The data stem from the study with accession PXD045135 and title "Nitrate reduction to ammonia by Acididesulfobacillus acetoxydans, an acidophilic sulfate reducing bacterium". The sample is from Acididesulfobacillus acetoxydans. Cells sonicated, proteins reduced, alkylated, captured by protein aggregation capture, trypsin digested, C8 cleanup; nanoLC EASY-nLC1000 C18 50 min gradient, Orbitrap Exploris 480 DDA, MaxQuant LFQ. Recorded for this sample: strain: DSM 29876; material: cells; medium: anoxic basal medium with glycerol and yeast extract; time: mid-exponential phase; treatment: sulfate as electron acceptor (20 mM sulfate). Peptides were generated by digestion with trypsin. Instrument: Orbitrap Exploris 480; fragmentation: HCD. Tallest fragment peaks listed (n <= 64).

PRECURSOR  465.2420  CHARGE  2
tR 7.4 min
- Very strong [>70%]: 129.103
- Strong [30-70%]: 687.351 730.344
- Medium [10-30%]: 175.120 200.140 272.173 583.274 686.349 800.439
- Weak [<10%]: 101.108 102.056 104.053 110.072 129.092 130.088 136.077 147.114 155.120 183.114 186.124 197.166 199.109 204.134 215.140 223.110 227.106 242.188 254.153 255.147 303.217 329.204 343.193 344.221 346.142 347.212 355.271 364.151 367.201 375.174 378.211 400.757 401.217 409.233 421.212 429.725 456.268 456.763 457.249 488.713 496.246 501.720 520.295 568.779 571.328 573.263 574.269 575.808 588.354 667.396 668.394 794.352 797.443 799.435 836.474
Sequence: AKFSEYGK
Confidence: 0.99
Mods: none; Calculated mass: 928.4654 Da; Error: +4.3 ppm; Share of listed intensity explained: 52%; Backbone bonds with an ion: 7 of 7; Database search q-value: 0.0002; Protein match: 2-isopropylmalate synthase 2 (DEACI_2848, A0A8S0VXX2); Taxon: Acididesulfobacillus acetoxydans; Neutral mass: 928.469 Da
Fragment assignments: 101.108 (Imm-K) | 102.056 (Imm-E) | 129.103 (y(1)-H2O) | 130.088 (y(1)-NH3) | 136.077 (Imm-Y) | 147.114 (y(1)) | 183.114 (b(2)-NH3) | 186.124 (y(2)-H2O) | 200.140 (b(2)) | 204.134 (y(2)) | 329.204 (b(3)-H2O) | 346.142 (internal FSE-H2O) | 347.212 (b(3)) | 364.151 (internal FSE) | 367.201 (y(3)) | 421.212 (y(7)-NH3(2+)) | 429.725 (y(7)(2+)) | 496.246 (y(4)) | 583.274 (y(5)) | 730.344 (y(6))
Probably mixed in: KILGDEPR [z=2] - 175.120 (y(1)) | 242.188 (b(2)) | 272.173 (y(2)) | 355.271 (b(3)) | 401.217 (y(3)) | 573.263 (y(5)) | 686.349 (y(6)) | 799.435 (y(7))